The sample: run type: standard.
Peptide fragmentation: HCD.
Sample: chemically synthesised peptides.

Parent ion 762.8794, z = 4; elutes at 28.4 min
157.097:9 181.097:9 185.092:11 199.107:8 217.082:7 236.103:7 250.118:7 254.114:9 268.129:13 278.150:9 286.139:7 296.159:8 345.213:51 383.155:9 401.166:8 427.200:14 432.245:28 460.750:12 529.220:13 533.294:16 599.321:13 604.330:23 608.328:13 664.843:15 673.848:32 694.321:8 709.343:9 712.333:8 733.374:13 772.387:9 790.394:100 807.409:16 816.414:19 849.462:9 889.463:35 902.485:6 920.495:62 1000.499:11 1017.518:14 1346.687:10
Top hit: TGPSKQHLAPPTMPTSPSSEQVGEATSPTK (prob. 0.90)
PTMs: none
Theoretical neutral mass: 3047.4870 Da
Error: +0.5 ppm
Intensity explained: 91%
Backbone bonds with an ion: 14 of 29
Precursor neutral mass: 3047.488 Da
Explained peaks: internal VG 157.097, internal PT-H2O 181.097, internal PS 185.092, internal PT 199.107, internal SE 217.082, internal PTS-H2O 268.129, internal PPT-H2O 278.150, internal PTS 286.139, internal PPT 296.159, y3 345.213, internal PSSE 401.166, internal PPTM 427.200, y4 432.245, b9++ 460.750, y5 533.294, b6 599.321, y6 604.330, b12++ 608.328, b13-H2O++ 664.843, b13++ 673.848, y14++ 709.343, y7 733.374, y8-H2O 772.387, y8 790.394, b16-H2O++ 807.409, b16++ 816.414, b8 849.462, y9 889.463, b9-H2O 902.485, b9 920.495, y10-NH3 1000.499, y10 1017.518, b13 1346.687